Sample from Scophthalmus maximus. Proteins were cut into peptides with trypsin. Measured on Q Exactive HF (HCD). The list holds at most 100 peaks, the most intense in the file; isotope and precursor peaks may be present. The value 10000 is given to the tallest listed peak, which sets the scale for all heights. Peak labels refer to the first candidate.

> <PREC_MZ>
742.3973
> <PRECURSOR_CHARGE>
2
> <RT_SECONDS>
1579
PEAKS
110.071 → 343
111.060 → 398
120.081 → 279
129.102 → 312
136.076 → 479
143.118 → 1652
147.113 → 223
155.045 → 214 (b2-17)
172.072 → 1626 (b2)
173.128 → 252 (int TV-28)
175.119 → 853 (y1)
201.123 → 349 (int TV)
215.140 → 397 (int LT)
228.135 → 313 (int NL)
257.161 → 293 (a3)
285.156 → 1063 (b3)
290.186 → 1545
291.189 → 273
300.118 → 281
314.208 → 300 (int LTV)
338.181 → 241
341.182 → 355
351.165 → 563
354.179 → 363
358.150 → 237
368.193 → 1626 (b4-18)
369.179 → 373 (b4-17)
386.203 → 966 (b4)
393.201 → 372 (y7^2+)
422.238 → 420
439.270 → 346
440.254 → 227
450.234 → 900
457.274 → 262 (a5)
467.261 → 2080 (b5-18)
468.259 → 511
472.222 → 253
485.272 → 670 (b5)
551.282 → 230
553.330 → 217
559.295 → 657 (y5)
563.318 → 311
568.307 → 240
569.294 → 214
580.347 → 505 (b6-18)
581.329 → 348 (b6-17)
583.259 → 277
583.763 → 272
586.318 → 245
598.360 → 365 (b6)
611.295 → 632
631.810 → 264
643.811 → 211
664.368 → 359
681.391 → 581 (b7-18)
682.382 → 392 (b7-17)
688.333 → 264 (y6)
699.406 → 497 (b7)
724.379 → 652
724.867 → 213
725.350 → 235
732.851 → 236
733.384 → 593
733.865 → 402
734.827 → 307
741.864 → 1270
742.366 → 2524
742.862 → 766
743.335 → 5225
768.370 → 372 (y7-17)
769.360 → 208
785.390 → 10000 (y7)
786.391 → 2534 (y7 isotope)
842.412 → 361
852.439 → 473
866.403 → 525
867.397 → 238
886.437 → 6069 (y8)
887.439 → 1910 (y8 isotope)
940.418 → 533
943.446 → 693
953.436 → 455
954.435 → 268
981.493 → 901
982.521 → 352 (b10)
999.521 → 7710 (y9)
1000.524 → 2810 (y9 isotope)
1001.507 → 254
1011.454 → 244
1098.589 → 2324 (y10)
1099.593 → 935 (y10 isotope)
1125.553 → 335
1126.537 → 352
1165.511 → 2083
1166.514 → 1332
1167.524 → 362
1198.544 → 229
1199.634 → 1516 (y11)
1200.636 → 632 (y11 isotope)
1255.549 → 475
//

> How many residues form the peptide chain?
14 residues in total.

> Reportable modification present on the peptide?
Negative.

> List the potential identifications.
GNLTVLTPEGQAQR
Match confidence: near certain, 99%

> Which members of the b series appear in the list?
b2, b3, b4, b5, b6, b7 and b10.

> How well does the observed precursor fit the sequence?
With a calculated m/z of 742.3968, the error comes to +0.7 ppm.

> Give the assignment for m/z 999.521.
It is y9 at m/z 999.521: the last 9 residues (LTPEGQAQR), charge 1+.